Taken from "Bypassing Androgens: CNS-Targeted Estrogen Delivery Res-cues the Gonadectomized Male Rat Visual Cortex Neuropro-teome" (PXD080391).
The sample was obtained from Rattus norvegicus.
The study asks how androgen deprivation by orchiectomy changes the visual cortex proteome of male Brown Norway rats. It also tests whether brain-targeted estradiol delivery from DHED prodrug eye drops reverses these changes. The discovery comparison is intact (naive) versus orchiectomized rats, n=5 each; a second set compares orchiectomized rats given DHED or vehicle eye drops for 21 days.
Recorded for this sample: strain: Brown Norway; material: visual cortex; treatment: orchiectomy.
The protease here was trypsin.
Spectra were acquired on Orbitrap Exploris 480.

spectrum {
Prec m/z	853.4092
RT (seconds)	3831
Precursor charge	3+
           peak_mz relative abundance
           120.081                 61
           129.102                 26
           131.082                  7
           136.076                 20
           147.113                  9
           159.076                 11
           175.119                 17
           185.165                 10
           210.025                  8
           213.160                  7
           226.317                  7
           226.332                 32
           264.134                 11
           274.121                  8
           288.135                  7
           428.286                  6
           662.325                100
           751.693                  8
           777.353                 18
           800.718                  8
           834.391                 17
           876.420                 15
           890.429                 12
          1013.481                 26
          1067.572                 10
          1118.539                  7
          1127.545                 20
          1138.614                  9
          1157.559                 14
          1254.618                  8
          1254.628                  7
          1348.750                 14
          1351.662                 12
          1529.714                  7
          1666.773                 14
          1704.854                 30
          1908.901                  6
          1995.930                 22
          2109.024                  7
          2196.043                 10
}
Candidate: GTFGSLSELHC(+57.02)DKLHVDPENFR
Assignment confidence: 0.99
PTMs: carbamidomethylation on C11; Molecular formula: C111H168N32O36S; Share of listed intensity explained: 57%; Backbone bonds with an ion: 14 of 21; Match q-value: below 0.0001; Stretches of unproven order: G1-T2, C11-L14, P18-F21
Ions assigned: 175.119 y1, 662.325 y5, 777.353 y6, 876.420 y7, 1013.481 y8, 1529.714 y12, 1666.773 y13, 890.429 y14^2, 1908.901 y15, 1995.930 y16, 2109.024 y17, 2196.043 y18, 751.693 y19^3, 800.718 y20^3, 159.076 b2, 1351.662 y11-H2O, 288.135 b3-H2O, 131.082 a2, 120.081 Imm-F